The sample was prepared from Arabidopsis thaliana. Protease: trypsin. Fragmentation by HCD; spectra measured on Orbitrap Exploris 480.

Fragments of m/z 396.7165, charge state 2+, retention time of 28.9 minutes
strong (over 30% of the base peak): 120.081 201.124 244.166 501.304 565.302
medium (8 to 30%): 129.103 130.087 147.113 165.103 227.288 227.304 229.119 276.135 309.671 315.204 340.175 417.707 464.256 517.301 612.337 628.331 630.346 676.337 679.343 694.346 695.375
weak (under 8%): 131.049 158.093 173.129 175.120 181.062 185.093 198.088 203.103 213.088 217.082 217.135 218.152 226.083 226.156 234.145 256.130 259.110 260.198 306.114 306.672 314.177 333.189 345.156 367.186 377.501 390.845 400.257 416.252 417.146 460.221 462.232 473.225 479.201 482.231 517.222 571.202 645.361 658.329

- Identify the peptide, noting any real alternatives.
  FQTTAPK
Conf.: confident, 99%

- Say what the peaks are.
  120.081 [imm. F] | 129.103 [y1-H2O] | 130.087 [y1-NH3] | 147.113 [y1] | 226.156 [y2-H2O] | 244.166 [y2] | 259.110 [b2-NH3] | 276.135 [b2] | 314.177 [y6-H2O++] | 315.204 [y3] | 416.252 [y4] | 460.221 [b4-H2O] | 517.301 [y5] | 628.331 [y6-NH3] | 645.361 [y6]

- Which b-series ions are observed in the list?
  b2.